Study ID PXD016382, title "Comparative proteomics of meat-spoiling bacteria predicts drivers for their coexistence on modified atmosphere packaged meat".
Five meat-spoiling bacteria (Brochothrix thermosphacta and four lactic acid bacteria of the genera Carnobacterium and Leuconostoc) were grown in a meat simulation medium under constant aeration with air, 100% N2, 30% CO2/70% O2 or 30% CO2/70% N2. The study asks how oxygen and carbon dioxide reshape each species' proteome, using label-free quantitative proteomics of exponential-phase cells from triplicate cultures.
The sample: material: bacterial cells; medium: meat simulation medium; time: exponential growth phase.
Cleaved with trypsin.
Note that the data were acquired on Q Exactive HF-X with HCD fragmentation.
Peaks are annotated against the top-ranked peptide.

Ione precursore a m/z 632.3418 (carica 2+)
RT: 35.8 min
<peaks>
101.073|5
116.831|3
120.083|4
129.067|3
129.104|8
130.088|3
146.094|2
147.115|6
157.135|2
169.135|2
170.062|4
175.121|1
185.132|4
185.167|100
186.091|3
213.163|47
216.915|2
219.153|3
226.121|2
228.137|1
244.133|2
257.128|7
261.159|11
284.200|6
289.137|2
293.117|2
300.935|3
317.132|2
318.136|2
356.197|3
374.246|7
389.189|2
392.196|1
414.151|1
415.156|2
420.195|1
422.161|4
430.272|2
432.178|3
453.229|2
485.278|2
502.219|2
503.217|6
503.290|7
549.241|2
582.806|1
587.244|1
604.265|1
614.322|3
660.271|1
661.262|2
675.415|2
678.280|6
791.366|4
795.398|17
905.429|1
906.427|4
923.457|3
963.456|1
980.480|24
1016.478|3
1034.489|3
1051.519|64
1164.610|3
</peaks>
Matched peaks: y1 = 147.115; y2 = 261.159; y3 = 374.246; y4 = 503.290; y6 = 795.398; y7 = 923.457; y8 = 980.480; y9 = 1051.519; y10 = 1164.610; y10^2+ = 582.806; b2 = 213.163; b3 = 284.200; y1-H2O = 129.104; y1-NH3 = 130.088; y2-NH3 = 244.133; y4-H2O = 485.278; y5-H2O = 614.322; y7-NH3 = 906.427; y7-H2O^2+ = 453.229; y8-NH3 = 963.456; y9-NH3 = 1034.489; a2 = 185.167; internal AG = 129.067; internal IA-CO = 157.135; internal IA = 185.132; internal GQ = 186.091; internal IN = 228.137; internal AGQ = 257.128; internal YE = 293.117; internal AGQY = 420.195; internal YEE = 422.161; imm(Q) = 101.073
Interpretation: VIAGQYEEINK
Match probability: 0.99
Modified residues: none; Monoisotopic mass: 1262.6507 Da; Precursor mass error: +14.5 ppm; Cleavages seen: 9 of 10; Species: Carnobacterium divergens; Measured neutral mass: 1262.669 Da; Order not shown by the fragments: Y6-E7